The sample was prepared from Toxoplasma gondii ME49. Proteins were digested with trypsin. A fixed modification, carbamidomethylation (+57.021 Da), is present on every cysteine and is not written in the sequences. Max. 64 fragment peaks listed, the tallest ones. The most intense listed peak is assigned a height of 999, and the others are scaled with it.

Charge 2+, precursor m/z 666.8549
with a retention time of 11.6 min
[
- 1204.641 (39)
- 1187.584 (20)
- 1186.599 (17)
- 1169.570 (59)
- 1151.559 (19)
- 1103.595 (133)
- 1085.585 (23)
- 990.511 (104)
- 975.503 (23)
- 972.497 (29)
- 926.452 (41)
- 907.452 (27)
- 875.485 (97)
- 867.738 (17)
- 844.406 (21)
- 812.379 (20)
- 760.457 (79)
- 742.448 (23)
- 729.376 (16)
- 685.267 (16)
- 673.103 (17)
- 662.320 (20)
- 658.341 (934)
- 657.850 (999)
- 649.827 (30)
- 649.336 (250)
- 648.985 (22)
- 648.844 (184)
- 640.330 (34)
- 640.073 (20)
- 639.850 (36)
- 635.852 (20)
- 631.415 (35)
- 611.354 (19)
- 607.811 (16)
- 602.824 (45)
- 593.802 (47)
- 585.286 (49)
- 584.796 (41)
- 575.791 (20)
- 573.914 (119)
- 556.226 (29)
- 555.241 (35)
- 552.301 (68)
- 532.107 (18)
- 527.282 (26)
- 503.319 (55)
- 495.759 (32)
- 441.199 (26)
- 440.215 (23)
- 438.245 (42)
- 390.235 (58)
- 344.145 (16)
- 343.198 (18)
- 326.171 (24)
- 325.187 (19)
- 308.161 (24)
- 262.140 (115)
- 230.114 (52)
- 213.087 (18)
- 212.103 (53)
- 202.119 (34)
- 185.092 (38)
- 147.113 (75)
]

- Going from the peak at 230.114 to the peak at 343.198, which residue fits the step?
  The residue mass of leucine or isoleucine (L/I) is 113.084, which matches the gap of 113.084.

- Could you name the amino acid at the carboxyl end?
  The residue is lysine (K).

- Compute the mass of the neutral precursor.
  1331.695 Da, the result of (m/z minus 1.00728) times 2.

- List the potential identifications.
  QTLDDEKLKDK
Confidence: 99%
Lower-ranked matches: none

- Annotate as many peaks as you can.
  147.113 y1, 262.140 y2, 390.235 y3, 503.319 y4, 631.415 y5, 760.457 y6, 875.485 y7, 438.245 y7^2, 990.511 y8, 495.759 y8^2, 1103.595 y9, 552.301 y9^2, 1204.641 y10, 602.824 y10^2, 230.114 b2, 343.198 b3, 1186.599 b10, 593.802 b10^2, 742.448 y6-H2O, 972.497 y8-H2O, 1085.585 y9-H2O, 212.103 b2-H2O, 213.087 b2-NH3, 325.187 b3-H2O, 326.171 b3-NH3, 440.215 b4-H2O, 441.199 b4-NH3, 555.241 b5-H2O, 556.226 b5-NH3, 685.267 b6-NH3, 812.379 b7-H2O, 926.452 b8-NH3, 527.282 b9-H2O^2, 1169.570 b10-NH3, 584.796 b10-H2O^2, 585.286 b10-NH3^2, 202.119 a2, 657.850 precursor-H2O^2, 658.341 precursor-NH3^2, 344.145 internal-LDD

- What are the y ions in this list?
  y1, y2, y3, y4, y5, y6, y7, y8, y9 and y10.

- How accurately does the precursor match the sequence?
  Error +1.5 ppm vs. calculated m/z 666.8539.

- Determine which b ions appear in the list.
  b2, b3 and b10.